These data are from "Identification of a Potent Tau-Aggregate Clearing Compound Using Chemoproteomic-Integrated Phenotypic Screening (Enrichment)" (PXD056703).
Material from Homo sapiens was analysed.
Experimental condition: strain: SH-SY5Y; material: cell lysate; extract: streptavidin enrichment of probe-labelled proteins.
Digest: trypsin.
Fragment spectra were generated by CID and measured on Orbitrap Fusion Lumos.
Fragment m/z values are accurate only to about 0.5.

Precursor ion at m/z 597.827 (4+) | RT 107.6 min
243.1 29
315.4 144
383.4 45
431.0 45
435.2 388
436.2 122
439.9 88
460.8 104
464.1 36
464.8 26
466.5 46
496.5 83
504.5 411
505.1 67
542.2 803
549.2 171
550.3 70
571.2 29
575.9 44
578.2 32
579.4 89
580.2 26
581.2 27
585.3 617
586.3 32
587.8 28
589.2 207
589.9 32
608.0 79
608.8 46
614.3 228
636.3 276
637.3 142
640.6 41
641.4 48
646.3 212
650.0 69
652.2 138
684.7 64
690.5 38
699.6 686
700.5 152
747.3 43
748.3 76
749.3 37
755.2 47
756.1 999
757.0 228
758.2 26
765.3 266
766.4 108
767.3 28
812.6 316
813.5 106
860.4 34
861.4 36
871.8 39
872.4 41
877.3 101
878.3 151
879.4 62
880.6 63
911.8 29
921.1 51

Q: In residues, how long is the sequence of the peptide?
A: Residue count: 18.

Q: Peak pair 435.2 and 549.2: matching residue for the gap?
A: Here the gap is 114.0, a match for asparagine (N) with its residue mass of 114.0.

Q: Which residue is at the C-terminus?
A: Arginine, i.e. R.

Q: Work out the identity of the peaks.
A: 435.2 y3 +PYR, 549.2 y4 +N, 636.3 y5 +S, 765.3 y6 +E, 878.3 y7 +L, 439.9 y7++, 589.2 y10++ +SVL, 315.4 b3++ +RK[+229.1629]D, 650.0 b9++, 699.6 b10++ +V, 756.1 b11++ +L, 504.5 b11+++, 812.6 b12++ +L, 542.2 b12+++, 877.3 b13++ +E, 585.3 b13+++, 614.3 b14+++ +S, 652.2 b15+++ +N, 860.4 y7-H2O, 861.4 y7-NH3, 496.5 y8++ or b2-H2O, 436.2 y3 isotope, 550.3 y4 isotope, 637.3 y5 isotope, 766.4 y6 isotope, 879.4 y7 isotope

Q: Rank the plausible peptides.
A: RK[+229.1629]DPELWGSVLLESNPYR (99%)

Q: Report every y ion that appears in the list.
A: y3, y4, y5, y6, y7 and y10.

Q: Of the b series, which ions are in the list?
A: b3, b9, b10, b11, b12, b13, b14 and b15.

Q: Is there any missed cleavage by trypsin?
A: 2 found, after R1 and K2.